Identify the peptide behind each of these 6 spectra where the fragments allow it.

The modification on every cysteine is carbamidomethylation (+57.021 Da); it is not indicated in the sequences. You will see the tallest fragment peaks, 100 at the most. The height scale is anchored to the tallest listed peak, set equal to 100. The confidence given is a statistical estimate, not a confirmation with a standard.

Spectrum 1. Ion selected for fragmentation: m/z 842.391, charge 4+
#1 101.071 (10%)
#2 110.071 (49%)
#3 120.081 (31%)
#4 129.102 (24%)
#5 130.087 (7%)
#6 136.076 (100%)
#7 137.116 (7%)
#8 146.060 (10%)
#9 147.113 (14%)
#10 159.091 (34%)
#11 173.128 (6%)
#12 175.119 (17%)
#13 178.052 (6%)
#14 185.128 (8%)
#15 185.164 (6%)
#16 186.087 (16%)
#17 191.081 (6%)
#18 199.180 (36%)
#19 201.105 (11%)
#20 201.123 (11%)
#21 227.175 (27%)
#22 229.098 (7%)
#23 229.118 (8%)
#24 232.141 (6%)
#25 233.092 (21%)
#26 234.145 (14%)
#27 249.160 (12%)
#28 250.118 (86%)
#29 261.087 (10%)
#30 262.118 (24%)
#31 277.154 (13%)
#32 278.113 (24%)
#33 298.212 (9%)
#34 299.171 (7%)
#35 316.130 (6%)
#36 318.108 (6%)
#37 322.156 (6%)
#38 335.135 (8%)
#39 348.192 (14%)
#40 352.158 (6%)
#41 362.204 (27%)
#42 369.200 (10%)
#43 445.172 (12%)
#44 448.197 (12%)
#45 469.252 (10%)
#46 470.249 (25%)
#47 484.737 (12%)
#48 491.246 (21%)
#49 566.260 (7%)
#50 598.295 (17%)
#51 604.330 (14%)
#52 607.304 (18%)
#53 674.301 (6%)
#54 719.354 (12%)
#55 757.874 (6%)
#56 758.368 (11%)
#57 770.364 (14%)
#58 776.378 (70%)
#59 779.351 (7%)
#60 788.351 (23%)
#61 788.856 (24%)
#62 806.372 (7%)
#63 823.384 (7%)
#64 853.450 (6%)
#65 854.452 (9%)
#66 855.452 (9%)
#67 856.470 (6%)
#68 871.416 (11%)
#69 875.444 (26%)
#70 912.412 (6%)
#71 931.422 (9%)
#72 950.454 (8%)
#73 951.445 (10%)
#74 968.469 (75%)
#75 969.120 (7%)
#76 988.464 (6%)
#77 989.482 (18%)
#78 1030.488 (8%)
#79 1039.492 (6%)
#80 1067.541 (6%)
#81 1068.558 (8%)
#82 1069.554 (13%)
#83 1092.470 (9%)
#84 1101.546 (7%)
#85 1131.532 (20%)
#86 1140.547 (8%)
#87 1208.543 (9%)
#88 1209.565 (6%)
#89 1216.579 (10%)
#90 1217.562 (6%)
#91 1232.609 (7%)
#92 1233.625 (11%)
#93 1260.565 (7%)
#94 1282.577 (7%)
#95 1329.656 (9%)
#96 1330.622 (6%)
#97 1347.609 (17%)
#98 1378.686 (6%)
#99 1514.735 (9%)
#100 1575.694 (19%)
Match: NYGQLDIFPARDTYHPMSEYPTYHTHGR
Conf.: 99%
Competing matches: -
Cleavages seen: 15 of 27
Species: Homo sapiens
Observed mass: 3365.535 Da
Fragment annotation: {"101.071": "immonium Q", "110.071": "immonium H", "120.081": "immonium F", "136.076": "immonium Y", "175.119": "y(1)", "186.087": "int. GQ", "201.105": "int. PM-CO", "201.123": "int. LD-CO", "229.098": "int. PM", "229.118": "int. LD", "232.141": "y(2)", "250.118": "a(2)", "261.087": "b(2)-NH3", "278.113": "b(2)", "299.171": "int. GQL", "316.130": "int. PMS", "318.108": "b(3)-NH3", "335.135": "b(3)", "369.200": "y(3)", "445.172": "int. PMSE", "470.249": "y(4)", "484.737": "y(8)²⁺", "566.260": "y(9)²⁺", "607.304": "y(5)", "674.301": "y(11)²⁺", "770.364": "y(6)", "779.351": "y(13)-H2O²⁺", "788.351": "y(13)²⁺", "788.856": "y(13)²⁺ 13C", "871.416": "y(7)", "950.454": "y(8)-H2O", "951.445": "b(8)", "968.469": "y(8)", "1030.488": "y(26)³⁺", "1101.546": "b(10)-H2O", "1131.532": "y(9)", "1208.543": "y(20)²⁺", "1260.565": "y(10)", "1347.609": "y(11)", "1575.694": "y(13)"}

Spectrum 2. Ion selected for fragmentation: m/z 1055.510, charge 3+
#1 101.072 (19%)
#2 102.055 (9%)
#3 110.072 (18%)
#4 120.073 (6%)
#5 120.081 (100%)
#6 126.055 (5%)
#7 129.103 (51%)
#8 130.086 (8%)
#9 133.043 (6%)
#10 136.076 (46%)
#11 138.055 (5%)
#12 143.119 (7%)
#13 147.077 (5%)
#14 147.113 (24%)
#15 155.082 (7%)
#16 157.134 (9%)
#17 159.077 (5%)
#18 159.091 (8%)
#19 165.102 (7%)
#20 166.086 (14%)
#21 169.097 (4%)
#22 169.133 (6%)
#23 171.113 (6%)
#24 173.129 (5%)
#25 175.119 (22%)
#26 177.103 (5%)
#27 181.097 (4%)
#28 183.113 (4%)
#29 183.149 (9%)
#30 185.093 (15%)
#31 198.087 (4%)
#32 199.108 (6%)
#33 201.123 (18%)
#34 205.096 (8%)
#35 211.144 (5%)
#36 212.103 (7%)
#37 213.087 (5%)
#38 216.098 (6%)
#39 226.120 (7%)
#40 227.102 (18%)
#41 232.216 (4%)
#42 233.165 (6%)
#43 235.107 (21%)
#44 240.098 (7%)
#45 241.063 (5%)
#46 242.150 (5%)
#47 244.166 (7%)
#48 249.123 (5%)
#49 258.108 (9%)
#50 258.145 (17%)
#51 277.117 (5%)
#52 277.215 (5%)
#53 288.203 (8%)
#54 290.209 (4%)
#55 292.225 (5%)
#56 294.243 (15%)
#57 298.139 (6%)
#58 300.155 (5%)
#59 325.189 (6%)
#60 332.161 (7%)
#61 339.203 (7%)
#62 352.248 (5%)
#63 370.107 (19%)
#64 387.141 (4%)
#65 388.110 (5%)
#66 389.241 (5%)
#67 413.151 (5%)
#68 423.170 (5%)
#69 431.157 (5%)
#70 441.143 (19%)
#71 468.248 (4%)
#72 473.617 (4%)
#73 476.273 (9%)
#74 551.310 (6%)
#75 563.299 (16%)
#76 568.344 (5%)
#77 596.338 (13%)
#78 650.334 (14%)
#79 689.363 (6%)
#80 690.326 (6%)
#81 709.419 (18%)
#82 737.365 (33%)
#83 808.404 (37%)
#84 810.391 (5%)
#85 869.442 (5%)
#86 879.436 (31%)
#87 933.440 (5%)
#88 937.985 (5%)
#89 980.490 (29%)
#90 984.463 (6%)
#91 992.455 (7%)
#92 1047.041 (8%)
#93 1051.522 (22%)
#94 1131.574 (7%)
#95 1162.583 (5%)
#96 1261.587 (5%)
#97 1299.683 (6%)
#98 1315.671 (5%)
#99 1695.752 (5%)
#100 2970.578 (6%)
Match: DIKEKLCYVALDFEQEMATAASSSSLEK picked at isotope +1
Conf.: 85%
Competing matches: DIKEKLCYVALDFEQ(+0.98)EMATAASSSSLEK [5%]
Deamidation and a 13C precursor both add about 1 Da.
Cleavages seen: 10 of 27
Observed mass: 3163.508 Da (M+1 peak)
Fragment annotation for the leading candidate: {"101.072": "immonium Q", "102.055": "immonium E", "120.081": "immonium F", "129.103": "y(1)-H2O", "130.086": "y(1)-NH3", "133.043": "immonium C(cam)", "136.076": "immonium Y", "143.119": "int. VA-CO", "147.113": "y(1)", "159.077": "int. AS", "171.113": "int. VA", "201.123": "a(2)", "240.098": "int. EQ-H2O", "249.123": "int. FE-CO", "258.108": "int. EQ", "258.145": "y(2)-H2O", "277.117": "int. FE", "300.155": "int. ALD", "339.203": "b(3)-H2O", "389.241": "y(3)", "423.170": "int. CYV", "468.248": "b(4)-H2O", "476.273": "y(4)", "563.299": "y(5)", "596.338": "b(5)-H2O", "650.334": "y(6)", "709.419": "b(6)-H2O", "737.365": "y(7)", "808.404": "y(8)", "869.442": "b(7)-H2O", "879.436": "y(9)", "980.490": "y(10)", "1051.522": "y(11)", "1131.574": "b(9)-H2O"}

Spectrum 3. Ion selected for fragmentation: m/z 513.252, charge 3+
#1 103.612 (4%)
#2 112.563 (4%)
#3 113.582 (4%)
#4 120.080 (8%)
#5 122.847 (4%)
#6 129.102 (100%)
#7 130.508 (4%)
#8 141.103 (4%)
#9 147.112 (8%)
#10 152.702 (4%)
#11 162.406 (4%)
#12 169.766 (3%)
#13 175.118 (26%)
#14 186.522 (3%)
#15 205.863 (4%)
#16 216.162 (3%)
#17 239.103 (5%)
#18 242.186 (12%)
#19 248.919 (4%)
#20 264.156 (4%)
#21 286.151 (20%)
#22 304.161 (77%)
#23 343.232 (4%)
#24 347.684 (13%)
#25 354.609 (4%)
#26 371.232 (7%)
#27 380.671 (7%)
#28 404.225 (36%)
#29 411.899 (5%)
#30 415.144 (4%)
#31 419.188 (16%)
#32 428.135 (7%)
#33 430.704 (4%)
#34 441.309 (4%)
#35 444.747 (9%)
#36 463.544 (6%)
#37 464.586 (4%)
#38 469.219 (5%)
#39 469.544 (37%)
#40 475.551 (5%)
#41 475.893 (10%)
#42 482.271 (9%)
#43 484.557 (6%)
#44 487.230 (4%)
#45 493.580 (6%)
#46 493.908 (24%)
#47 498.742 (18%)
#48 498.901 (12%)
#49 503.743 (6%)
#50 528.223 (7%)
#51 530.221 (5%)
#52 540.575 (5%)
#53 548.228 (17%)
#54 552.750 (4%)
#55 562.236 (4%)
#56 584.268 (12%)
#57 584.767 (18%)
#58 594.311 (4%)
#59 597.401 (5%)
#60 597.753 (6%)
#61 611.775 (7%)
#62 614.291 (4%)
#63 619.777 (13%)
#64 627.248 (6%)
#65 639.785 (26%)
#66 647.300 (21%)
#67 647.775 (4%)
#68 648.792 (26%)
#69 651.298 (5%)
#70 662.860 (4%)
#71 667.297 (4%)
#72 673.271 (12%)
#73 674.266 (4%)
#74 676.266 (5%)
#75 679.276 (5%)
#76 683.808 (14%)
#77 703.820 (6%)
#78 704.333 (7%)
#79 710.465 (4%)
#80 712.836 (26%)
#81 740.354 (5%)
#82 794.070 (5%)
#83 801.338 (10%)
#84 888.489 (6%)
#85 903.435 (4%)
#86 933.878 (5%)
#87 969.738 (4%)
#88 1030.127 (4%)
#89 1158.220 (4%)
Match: LKEIFMQ(+0.98)VEDER
Conf.: 90%
Competing matches: -
Cleavages seen: 8 of 11
Species: Homo sapiens
Observed mass: 1536.734 Da
Fragment annotation: {"120.080": "immonium F", "175.118": "y(1)", "242.186": "b(2)", "286.151": "y(2)-H2O", "304.161": "y(2)", "343.232": "a(3)", "371.232": "b(3)", "419.188": "y(3)", "530.221": "y(4)-H2O", "548.228": "y(4)", "584.268": "y(9)²⁺", "639.785": "y(10)-H2O²⁺", "647.300": "y(5)", "648.792": "y(10)²⁺", "704.333": "y(11)-NH3²⁺", "712.836": "y(11)²⁺"}

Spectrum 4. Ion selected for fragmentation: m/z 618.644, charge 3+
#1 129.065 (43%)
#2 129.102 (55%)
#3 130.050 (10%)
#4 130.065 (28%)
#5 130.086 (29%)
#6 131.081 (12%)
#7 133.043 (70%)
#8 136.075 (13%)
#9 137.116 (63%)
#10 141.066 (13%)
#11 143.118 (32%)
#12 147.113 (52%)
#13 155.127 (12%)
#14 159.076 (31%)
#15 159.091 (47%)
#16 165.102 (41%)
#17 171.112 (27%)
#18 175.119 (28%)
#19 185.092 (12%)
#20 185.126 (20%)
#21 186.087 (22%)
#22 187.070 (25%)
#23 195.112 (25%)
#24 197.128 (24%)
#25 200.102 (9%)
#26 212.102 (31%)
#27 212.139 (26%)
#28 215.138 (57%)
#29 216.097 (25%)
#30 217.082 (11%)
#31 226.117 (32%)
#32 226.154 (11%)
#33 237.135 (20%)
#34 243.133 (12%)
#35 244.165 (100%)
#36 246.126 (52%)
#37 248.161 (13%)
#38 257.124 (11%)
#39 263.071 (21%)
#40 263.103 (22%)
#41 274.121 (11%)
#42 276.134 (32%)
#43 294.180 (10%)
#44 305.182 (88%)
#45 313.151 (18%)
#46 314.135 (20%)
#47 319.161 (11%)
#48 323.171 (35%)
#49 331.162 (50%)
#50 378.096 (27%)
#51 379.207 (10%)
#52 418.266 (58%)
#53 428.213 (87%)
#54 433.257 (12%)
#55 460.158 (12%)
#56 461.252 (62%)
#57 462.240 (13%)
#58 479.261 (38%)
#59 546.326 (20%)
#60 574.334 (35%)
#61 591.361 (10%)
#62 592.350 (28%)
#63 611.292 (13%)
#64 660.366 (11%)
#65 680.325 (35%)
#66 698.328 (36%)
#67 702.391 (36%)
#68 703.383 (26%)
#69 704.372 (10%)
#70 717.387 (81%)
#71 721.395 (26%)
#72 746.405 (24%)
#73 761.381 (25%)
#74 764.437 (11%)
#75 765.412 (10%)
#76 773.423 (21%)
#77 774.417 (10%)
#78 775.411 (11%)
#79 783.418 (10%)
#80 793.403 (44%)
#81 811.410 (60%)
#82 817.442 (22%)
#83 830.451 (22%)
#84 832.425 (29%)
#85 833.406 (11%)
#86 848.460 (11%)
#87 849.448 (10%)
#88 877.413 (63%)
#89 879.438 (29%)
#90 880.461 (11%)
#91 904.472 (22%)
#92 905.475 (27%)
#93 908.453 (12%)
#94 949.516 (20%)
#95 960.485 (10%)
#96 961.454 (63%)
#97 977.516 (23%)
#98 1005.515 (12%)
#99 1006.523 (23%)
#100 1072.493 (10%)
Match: EIVHIQAGQ(+0.98)CGNQIGTK
Conf.: 80%
Competing matches: EIVHIQ(+0.98)AGQCGNQIGTK [15%]
The site of the modification is ambiguous.
Species: Homo sapiens
Observed mass: 1852.910 Da
Fragment annotation for the leading candidate: {"129.102": "y(1)-H2O", "130.086": "y(1)-NH3", "133.043": "immonium C(cam)", "147.113": "y(1)", "215.138": "a(2)", "243.133": "b(2)", "248.161": "y(2)", "257.124": "int. QAG", "305.182": "y(3)", "379.207": "int. HIQ", "418.266": "y(4)", "460.158": "int. CGNQ", "461.252": "b(4)-H2O", "479.261": "b(4)", "546.326": "y(5)", "574.334": "b(5)-H2O", "592.350": "b(5)", "660.366": "y(6)", "702.391": "b(6)-H2O", "703.383": "b(6)-NH3", "717.387": "y(7)", "773.423": "b(7)-H2O", "774.417": "b(7)-NH3", "830.451": "b(8)-H2O", "848.460": "b(8)", "877.413": "y(8)", "949.516": "a(9)", "960.485": "b(9)-NH3", "977.516": "b(9)"}

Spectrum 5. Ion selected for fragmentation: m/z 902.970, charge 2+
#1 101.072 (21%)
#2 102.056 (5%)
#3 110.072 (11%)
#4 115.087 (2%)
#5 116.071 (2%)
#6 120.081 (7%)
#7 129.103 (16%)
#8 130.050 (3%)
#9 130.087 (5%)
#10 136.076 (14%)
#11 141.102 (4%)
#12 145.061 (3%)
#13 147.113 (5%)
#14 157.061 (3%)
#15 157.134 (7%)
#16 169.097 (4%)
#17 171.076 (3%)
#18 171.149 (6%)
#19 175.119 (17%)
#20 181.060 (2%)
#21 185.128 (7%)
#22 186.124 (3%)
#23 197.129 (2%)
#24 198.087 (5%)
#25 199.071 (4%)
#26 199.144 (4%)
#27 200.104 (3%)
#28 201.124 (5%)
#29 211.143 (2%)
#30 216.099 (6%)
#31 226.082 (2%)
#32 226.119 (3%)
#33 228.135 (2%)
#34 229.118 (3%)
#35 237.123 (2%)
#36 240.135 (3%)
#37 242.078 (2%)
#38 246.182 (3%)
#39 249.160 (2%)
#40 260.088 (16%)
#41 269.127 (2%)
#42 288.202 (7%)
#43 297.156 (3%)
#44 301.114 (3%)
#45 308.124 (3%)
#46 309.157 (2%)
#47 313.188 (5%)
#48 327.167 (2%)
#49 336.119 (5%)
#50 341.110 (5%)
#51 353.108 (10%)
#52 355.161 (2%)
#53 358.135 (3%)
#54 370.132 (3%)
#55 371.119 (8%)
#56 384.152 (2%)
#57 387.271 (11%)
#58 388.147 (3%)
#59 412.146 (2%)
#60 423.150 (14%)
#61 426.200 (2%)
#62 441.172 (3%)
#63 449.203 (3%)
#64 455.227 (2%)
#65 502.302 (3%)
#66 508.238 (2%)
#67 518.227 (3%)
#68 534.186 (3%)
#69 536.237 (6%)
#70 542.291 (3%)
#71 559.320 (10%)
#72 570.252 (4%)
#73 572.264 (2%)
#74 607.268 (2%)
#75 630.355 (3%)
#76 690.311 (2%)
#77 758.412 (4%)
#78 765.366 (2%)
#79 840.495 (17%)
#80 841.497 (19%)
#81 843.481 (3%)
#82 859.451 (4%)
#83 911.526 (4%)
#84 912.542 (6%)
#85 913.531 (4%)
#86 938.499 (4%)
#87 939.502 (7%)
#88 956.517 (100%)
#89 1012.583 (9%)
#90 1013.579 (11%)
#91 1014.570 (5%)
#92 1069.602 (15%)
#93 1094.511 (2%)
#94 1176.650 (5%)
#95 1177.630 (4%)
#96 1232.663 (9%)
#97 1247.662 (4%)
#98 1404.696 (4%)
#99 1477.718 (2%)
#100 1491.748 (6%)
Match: (+43.01)-ISQSNYIPTQQDVLR
Conf.: 90%
Competing matches: -
Cleavages seen: 9 of 14
Species: Homo sapiens
Observed mass: 1803.925 Da
Fragment annotation: {"101.072": "immonium Q", "129.103": "a(1)", "136.076": "immonium Y", "175.119": "y(1)", "226.119": "b(2)-H2O", "288.202": "y(2)", "309.157": "int. PTQ-H2O", "327.167": "int. PTQ", "355.161": "b(3)-NH3", "387.271": "y(3)", "455.227": "int. PTQQ", "502.302": "y(4)", "570.252": "int. PTQQD", "630.355": "y(5)", "758.412": "y(6)", "938.499": "y(8)-H2O", "956.517": "y(8)", "1069.602": "y(9)", "1232.663": "y(10)"}

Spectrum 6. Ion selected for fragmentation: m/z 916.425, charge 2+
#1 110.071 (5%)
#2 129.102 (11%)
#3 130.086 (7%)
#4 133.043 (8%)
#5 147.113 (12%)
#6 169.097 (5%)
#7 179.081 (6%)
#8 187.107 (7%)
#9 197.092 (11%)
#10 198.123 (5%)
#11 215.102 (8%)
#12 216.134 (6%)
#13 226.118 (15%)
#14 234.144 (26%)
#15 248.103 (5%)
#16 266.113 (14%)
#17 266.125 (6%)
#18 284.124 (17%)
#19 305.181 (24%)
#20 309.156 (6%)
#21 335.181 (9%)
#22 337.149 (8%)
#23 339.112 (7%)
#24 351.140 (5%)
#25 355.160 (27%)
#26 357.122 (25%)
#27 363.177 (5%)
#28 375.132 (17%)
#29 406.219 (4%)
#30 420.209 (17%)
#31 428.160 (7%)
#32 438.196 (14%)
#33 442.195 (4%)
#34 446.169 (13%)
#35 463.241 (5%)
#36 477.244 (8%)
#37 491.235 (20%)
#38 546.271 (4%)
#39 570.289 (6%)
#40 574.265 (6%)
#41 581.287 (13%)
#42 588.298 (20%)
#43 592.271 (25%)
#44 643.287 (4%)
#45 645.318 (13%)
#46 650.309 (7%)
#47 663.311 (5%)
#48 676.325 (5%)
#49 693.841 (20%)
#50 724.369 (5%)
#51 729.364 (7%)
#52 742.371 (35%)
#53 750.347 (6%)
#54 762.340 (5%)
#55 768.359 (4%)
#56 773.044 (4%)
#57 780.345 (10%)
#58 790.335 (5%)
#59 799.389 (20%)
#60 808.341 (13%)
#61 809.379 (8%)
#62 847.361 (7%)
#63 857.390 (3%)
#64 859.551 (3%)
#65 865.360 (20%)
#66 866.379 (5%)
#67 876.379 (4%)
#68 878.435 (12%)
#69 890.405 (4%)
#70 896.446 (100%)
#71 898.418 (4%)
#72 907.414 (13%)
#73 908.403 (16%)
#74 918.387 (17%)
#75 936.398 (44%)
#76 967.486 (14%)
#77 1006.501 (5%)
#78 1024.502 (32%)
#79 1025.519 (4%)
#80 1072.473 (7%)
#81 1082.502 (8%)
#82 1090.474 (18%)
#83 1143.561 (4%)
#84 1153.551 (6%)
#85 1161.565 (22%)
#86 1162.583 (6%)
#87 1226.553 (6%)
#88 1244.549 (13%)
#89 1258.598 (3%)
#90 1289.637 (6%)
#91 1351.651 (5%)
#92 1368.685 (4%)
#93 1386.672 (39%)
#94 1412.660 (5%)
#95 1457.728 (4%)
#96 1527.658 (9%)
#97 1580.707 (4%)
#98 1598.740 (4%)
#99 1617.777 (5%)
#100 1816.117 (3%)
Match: (+42.01)-ATCAPQHGAPGPGPADASK
Conf.: 99%
Competing matches: -
Cleavages seen: 16 of 18
Species: Homo sapiens
Observed mass: 1830.835 Da
Fragment annotation: {"110.071": "immonium H", "129.102": "y(1)-H2O", "130.086": "y(1)-NH3", "133.043": "immonium C(cam)", "147.113": "y(1)", "169.097": "int. AP", "187.107": "a(2)", "197.092": "b(2)-H2O", "198.123": "int. PQ-CO", "215.102": "b(2)", "216.134": "y(2)-H2O", "226.118": "int. PQ", "234.144": "y(2)", "266.125": "int. QH", "284.124": "int. PAD", "305.181": "y(3)", "309.156": "int. PGPG", "355.160": "int. PADA", "357.122": "b(3)-H2O", "363.177": "int. PQH", "375.132": "b(3)", "420.209": "y(4)", "428.160": "b(4)-H2O", "438.196": "int. PGPAD", "442.195": "int. PADAS", "446.169": "b(4)", "477.244": "int. PGPGPA", "491.235": "int. PQHGA", "570.289": "y(6)-H2O", "581.287": "y(13)²⁺", "588.298": "y(6)", "645.318": "y(7)", "693.841": "y(15)²⁺", "724.369": "y(8)-H2O", "729.364": "y(16)²⁺", "742.371": "y(8)", "780.345": "a(7)", "790.335": "b(7)-H2O", "799.389": "y(9)", "808.341": "b(7)", "809.379": "y(17)²⁺", "847.361": "b(8)-H2O", "865.360": "b(8)", "878.435": "y(10)-H2O", "896.446": "y(10)", "907.414": "p-H2O²⁺", "908.403": "a(9)", "918.387": "b(9)-H2O", "936.398": "b(9)", "967.486": "y(11)", "1006.501": "y(12)-H2O", "1024.502": "y(12)", "1072.473": "b(11)-H2O", "1090.474": "b(11)", "1143.561": "y(13)-H2O", "1161.565": "y(13)", "1244.549": "b(13)", "1289.637": "y(14)", "1386.672": "y(15)", "1457.728": "y(16)", "1527.658": "b(16)", "1580.707": "b(17)-H2O"}

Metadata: Organism: Homo sapiens. The protease here was trypsin. Fragmented by HCD.